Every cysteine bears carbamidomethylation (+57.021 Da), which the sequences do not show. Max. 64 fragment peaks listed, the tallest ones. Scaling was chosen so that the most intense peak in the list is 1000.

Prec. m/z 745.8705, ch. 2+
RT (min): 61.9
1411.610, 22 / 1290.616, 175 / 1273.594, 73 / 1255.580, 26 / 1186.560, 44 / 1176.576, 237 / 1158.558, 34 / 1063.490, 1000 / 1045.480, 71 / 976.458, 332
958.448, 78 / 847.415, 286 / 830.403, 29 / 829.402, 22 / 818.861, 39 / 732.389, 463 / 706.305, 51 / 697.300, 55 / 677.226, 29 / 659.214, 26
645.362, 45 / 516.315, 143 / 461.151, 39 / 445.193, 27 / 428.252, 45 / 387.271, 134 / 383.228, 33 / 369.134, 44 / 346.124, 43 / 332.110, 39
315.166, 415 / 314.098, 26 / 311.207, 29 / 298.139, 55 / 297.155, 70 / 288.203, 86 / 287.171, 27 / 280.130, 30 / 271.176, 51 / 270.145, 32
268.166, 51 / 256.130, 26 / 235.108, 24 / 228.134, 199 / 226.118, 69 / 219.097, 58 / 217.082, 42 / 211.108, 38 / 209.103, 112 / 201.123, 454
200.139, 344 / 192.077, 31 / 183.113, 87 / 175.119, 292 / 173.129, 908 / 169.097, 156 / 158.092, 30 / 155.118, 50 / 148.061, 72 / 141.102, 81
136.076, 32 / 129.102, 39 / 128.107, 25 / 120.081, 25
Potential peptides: {"SLNLSEDSEEVLR": "confident, 99%"}
Modified residues: none; Calculated monoisotopic mass: 1489.7260 Da; Precursor mass error: +0.3 ppm; Explained intensity: 82%; Source protein: Histidine--tRNA ligase (hisS, P60920); Residues: 175-187; Residues whose order the peaks leave open: S1-L2
Matched peaks:
1063.490 y9
173.129 a2
732.389 y6
201.123 b2
315.166 b3
200.139 internal LN-CO
976.458 y8
175.119 y1
847.415 y7
1176.576 y10
228.134 internal LN
1290.616 y11
516.315 y4
387.271 y3
183.113 b2-H2O
288.203 y2
958.448 y8-H2O
1273.594 y11-NH3
1045.480 y9-H2O
297.155 b3-H2O
298.139 b3-NH3
271.176 y2-NH3
645.362 y5
428.252 b4
346.124 internal SEE
217.082 internal SE
332.110 internal SED
461.151 internal EDSE
1158.558 y10-H2O
158.092 y1-NH3
445.193 internal LSED
287.171 a3
314.098 internal SED-H2O
829.402 y7-H2O

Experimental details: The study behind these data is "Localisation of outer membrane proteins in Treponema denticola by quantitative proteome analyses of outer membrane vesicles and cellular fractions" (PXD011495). The sample derives from Treponema denticola ATCC 35405. Sample details: strain: ATCC 35405. Digested with trypsin. For these measurements the instrument was Q Exactive.